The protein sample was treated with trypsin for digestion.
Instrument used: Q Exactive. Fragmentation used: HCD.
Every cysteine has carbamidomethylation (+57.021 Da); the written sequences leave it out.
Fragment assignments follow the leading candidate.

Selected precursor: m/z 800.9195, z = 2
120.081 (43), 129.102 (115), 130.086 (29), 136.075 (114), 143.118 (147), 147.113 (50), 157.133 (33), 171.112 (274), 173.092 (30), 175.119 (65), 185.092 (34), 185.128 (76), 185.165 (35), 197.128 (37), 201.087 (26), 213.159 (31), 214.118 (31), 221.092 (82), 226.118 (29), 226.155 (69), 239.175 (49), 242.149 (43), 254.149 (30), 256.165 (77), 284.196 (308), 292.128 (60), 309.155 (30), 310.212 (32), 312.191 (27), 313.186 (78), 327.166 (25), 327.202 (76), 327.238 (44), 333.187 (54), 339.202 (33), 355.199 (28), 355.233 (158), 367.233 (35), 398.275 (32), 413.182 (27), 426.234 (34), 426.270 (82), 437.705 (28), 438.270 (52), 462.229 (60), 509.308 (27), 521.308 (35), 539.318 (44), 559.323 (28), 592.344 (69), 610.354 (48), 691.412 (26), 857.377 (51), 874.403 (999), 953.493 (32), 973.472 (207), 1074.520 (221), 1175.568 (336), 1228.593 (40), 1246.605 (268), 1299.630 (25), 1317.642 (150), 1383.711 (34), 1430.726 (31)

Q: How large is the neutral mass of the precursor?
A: (m/z − 1.00728) × 2 = 1599.824 Da.

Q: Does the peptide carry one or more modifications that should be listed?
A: No reportable modification.

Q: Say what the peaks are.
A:
- 874.403: y7
- 1175.568: y10
- 284.196: b3
- 171.112: b2
- 1246.605: y11
- 1074.520: y9
- 973.472: y8
- 355.233: b4
- 1317.642: y12
- 143.118: a2
- 426.270: b5
- 256.165: int(LAA)
- 185.128: int(LA)
- 175.119: y1
- 462.229: y4
- 333.187: y3
- 857.377: y7-NH3
- 610.354: b7-H2O
- 327.238: a4
- 1228.593: y11-H2O
- 197.128: int(VP)
- 185.165: int(VL-CO)
- 157.133: int(LA-CO)
- 398.275: a5
- 213.159: int(VL)
- 1430.726: y13
- 173.092: int(AT)
- 437.705: y7^2
- 509.308: b6-H2O
- 413.182: int(PWE)
- 201.087: int(EA)
- 1299.630: y12-H2O

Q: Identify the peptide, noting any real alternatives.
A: AVLAATTVPWEEASR - confident